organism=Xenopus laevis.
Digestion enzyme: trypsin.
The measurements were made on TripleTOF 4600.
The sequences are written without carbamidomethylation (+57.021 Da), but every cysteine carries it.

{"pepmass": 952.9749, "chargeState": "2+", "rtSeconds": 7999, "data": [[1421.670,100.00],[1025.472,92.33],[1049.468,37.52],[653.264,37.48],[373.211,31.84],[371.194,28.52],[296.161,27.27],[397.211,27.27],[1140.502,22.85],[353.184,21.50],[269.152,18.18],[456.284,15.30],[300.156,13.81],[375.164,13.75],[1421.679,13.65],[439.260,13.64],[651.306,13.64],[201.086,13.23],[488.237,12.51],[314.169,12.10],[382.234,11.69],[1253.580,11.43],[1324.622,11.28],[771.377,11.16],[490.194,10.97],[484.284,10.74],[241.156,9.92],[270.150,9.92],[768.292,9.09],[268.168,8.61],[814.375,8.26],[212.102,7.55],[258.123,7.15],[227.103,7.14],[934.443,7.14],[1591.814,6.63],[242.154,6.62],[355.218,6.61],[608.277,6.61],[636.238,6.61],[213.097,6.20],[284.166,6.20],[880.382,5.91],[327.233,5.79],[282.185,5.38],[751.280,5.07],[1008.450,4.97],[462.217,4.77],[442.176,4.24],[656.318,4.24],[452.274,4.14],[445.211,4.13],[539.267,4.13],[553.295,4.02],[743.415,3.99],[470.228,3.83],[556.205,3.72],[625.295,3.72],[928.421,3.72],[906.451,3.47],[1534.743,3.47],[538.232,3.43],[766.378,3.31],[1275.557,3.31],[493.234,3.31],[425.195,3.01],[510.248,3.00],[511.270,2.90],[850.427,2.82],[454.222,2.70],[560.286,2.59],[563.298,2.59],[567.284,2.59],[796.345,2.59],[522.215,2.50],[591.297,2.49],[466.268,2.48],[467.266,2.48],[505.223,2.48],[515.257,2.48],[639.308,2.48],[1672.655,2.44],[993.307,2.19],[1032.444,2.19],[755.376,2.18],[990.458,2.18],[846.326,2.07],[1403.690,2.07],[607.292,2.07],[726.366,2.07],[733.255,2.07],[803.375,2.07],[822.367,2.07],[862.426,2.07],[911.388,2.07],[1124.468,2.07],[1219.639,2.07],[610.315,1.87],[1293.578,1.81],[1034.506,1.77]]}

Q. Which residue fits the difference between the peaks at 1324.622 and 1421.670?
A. Subtraction gives 97.048, which matches the residue mass of proline (P) (97.053).

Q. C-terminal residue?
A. Lysine, i.e. K.

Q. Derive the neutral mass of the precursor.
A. Neutral mass = 2 × (m/z − 1.00728) = 1903.935 Da.

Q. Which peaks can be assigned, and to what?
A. y3 = 373.211; y4 = 488.237; y5 = 651.306; y6 = 814.375; y7 = 928.421; y8 = 1025.472; y9 = 1140.502; y10 = 1253.580; y11 = 1324.622; y12 = 1421.670; y13 = 1534.743; b2 = 201.086; b3 = 314.169; b4 = 371.194; b5 = 484.284; y4-18 = 470.228; y6-18 = 796.345; y7-17 = 911.388; y8-17 = 1008.450; b3-18 = 296.161; b4-18 = 353.184; b5-18 = 466.268; a5 = 456.284; int. PE = 227.103; int. ALG = 242.154; int. GLP = 268.168; int. LPA = 282.185; int. AID = 300.156; int. PAID = 397.211; int. DPNY = 490.194; int. PNYY = 538.232; int. NYYD = 556.205; int. PNYYD = 653.264

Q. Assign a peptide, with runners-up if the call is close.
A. EALGLPAIDPNYYDPEK
Estimated probability: 99%

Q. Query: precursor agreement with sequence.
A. Against the calculated m/z of 952.9675, the error is +7.8 ppm.

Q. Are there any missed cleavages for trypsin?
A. Count: 0.